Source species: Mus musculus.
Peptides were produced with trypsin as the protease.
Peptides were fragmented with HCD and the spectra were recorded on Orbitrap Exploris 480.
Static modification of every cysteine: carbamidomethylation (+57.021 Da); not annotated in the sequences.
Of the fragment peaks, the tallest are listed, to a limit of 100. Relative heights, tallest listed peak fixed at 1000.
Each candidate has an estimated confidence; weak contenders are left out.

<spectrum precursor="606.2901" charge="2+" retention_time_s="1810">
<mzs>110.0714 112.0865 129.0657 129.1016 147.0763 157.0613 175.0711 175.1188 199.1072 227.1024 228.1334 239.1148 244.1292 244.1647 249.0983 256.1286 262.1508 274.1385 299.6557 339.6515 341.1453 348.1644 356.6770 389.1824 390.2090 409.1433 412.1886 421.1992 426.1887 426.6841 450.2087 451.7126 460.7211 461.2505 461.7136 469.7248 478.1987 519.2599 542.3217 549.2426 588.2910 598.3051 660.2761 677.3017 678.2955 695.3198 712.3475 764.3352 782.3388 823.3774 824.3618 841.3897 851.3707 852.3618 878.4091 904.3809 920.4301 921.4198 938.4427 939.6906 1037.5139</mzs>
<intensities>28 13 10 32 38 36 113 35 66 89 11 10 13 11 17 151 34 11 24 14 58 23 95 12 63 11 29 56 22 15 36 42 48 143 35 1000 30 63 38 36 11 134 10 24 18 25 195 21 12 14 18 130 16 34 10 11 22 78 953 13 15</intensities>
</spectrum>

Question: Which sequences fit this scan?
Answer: SSVPENHAQSR
Est. probability: 0.99

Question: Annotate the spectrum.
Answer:
110.0714 → imm H
112.0865 → imm R-NH3
147.0763 → a2
157.0613 → b2-H2O
175.0711 → b2
175.1188 → y1
199.1072 → internal PE-CO
227.1024 → internal PE
256.1286 → b3-H2O
262.1508 → y2
274.1385 → b3
299.6557 → y5 2+
341.1453 → internal PEN
348.1644 → y6-NH3 2+
356.6770 → y6 2+
390.2090 → y3
412.1886 → y7-H2O 2+
421.1992 → y7 2+
460.7211 → y8-H2O 2+
461.2505 → y4
469.7248 → y8 2+
519.2599 → y9 2+
549.2426 → internal PENHA
598.3051 → y5
677.3017 → internal PENHAQ
695.3198 → y6-NH3
712.3475 → y6
823.3774 → y7-H2O
824.3618 → y7-NH3
841.3897 → y7
920.4301 → y8-H2O
921.4198 → y8-NH3
938.4427 → y8
1037.5139 → y9

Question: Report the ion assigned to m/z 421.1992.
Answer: m/z: 421.1992 | Ion: y7 2+ | Description: the last 7 residues (ENHAQSR), charge 2+

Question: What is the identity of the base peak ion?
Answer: The annotation at m/z 469.7248 is y8 2+, which stands for the last 8 residues (PENHAQSR), charge 2+.